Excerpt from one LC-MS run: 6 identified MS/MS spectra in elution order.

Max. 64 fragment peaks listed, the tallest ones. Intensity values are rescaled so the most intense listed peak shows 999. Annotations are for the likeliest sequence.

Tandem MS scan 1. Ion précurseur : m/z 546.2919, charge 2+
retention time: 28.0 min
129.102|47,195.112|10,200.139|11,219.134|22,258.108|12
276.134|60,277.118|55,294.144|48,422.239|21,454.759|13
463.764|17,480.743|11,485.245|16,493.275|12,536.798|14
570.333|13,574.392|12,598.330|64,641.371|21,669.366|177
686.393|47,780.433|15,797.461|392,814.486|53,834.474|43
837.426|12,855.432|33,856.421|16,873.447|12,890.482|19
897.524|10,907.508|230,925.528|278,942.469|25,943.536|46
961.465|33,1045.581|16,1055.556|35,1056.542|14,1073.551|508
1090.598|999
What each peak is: 219.134 y2, 574.392 y5, 834.474 y7, 258.108 b2, 873.447 b7, 480.743 b8^2+, 855.432 b7-H2O, 856.421 b7-NH3, 942.469 b8-H2O
Matches:
1. QEMEKKVSL, probability 0.90
Modified residues: none | Chemical formula: C46H82N12O16S | Share of listed intensity explained: 5%

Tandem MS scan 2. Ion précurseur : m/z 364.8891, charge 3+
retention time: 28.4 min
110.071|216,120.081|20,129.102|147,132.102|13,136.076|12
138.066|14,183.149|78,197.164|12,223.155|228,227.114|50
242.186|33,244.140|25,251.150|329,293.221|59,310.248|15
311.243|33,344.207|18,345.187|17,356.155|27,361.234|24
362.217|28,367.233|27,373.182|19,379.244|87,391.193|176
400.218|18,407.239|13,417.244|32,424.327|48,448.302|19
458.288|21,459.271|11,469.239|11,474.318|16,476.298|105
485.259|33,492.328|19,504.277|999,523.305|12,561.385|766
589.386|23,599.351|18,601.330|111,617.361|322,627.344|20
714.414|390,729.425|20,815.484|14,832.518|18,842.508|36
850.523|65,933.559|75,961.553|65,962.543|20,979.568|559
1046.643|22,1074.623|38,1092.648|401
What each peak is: 132.102 y1, 417.244 y3, 504.277 y4, 617.361 y5, 714.414 y6, 842.508 y7, 251.150 b2, 379.244 b3, 476.298 b4, 589.386 b5, 832.518 b7, 961.553 b8, 400.218 y3-NH3, 599.351 y5-H2O, 361.234 b3-H2O, 362.217 b3-NH3, 458.288 b4-H2O, 459.271 b4-NH3, 815.484 b7-NH3, 223.155 a2, 448.302 a4, 561.385 a5, 933.559 a8, 1092.648 precursor, 242.186 internal LK, 244.140 internal SR, 373.182 internal SRE, 110.071 immonium H
Matches:
1. HLKPISREL, probability 0.99
Modified residues: none | Chemical formula: C49H85N15O13 | Share of listed intensity explained: 72%

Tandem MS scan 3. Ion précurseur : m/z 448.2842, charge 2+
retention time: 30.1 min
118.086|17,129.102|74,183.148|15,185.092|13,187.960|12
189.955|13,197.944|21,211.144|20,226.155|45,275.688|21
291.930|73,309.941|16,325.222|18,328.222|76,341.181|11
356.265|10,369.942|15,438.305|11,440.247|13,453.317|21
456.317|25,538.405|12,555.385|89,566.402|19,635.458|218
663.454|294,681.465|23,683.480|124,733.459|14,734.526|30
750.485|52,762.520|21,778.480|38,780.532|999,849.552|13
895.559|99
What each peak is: 118.086 y1, 328.222 y3, 456.317 y4, 555.385 y5, 683.480 y6, 780.532 y7, 341.181 b3, 440.247 b4, 778.480 b7, 438.305 y4-H2O, 185.092 a2, 750.485 a7, 895.559 precursor, 183.148 internal PI-CO, 211.144 internal PI, 226.155 internal PK, 325.222 internal PKV, 356.265 internal KVK, 453.317 internal PKVK, 663.454 internal PKVKPI
Matches:
1. DPKVKPIV, probability 0.99
Modified residues: none | Chemical formula: C42H74N10O11 | Share of listed intensity explained: 77%

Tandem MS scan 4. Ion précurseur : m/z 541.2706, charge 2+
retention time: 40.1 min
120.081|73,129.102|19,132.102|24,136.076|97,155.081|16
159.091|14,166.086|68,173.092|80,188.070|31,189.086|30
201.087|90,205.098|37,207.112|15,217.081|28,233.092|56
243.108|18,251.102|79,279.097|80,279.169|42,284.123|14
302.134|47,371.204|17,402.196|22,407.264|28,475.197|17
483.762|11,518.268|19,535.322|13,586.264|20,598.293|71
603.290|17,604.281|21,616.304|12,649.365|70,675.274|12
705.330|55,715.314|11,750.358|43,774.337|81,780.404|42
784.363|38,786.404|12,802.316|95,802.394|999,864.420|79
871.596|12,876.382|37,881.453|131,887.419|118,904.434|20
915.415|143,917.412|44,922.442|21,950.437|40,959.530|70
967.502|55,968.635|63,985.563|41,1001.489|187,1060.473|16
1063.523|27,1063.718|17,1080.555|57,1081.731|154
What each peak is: 132.102 y1, 279.169 y2, 407.264 y3, 535.322 y4, 649.365 y5, 780.404 y6, 881.453 y7, 201.087 b2, 302.134 b3, 675.274 b6, 950.437 b8, 864.420 y7-NH3, 284.123 b3-H2O, 173.092 a2, 922.442 a8, 371.204 internal NQK, 475.197 internal TMNQ, 518.268 internal NQKF, 120.081 immonium F
Matches:
1. AETMNQKFL, probability 0.99
Modified residues: none | Chemical formula: C47H76N12O15S | Share of listed intensity explained: 21%

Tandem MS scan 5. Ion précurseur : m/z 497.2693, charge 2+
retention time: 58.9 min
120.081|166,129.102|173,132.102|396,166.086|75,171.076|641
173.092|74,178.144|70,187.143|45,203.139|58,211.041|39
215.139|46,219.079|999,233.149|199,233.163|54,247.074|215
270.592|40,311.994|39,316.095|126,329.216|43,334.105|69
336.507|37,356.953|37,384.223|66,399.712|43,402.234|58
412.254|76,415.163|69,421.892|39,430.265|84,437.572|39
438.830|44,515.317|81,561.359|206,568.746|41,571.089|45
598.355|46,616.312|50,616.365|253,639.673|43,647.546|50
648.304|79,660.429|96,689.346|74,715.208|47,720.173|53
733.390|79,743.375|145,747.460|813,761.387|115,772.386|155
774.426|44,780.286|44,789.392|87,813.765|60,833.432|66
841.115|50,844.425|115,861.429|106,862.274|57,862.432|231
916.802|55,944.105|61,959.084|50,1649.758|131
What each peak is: 132.102 y1, 233.149 y2, 561.359 y5, 660.429 y6, 747.460 y7, 247.074 b2, 334.105 b3, 648.304 b6, 761.387 b7, 862.432 b8, 215.139 y2-H2O, 316.095 b3-H2O, 415.163 b4-H2O, 743.375 b7-H2O, 844.425 b8-H2O, 219.079 a2, 733.390 a7, 329.216 internal KSL, 402.234 internal SVKS, 430.265 internal KSLT
Matches:
1. DMSVKSLTL, probability 0.99
Modified residues: none | Chemical formula: C42H76N10O15S | Share of listed intensity explained: 54%

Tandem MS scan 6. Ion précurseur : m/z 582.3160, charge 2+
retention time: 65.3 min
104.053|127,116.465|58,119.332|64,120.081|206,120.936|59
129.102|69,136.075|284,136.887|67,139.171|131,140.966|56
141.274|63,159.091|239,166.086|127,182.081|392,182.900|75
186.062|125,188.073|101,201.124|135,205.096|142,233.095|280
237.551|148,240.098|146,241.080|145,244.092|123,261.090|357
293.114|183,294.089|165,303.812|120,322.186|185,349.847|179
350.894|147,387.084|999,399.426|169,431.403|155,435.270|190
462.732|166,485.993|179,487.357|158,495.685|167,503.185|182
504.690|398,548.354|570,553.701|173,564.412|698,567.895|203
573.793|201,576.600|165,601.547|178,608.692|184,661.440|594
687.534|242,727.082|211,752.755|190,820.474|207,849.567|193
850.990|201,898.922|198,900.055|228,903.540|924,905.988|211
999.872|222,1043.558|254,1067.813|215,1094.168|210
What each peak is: 166.086 y1, 322.186 y2, 435.270 y3, 548.354 y4, 661.440 y5, 903.540 y7, 261.090 b2, 233.095 a2, 104.053 immonium M, 120.081 immonium F
Matches:
1. MENQLILRF, probability 0.99
Modified residues: none | Chemical formula: C52H86N14O14S | Share of listed intensity explained: 25%

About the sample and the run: Biological source: Homo sapiens. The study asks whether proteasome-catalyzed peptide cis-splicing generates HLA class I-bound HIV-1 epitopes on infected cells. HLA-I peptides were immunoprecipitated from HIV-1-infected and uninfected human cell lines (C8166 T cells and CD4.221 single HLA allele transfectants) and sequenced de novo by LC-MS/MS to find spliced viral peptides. Sample conditions: strain: C8166; material: T cell line cells; treatment: HIV-1 IIIB infection; extract: HLA class I-bound peptides (W6/32 immunoprecipitation). The experiment did not involve protease digestion of the sample. Note that the instrument was Orbitrap Fusion Lumos.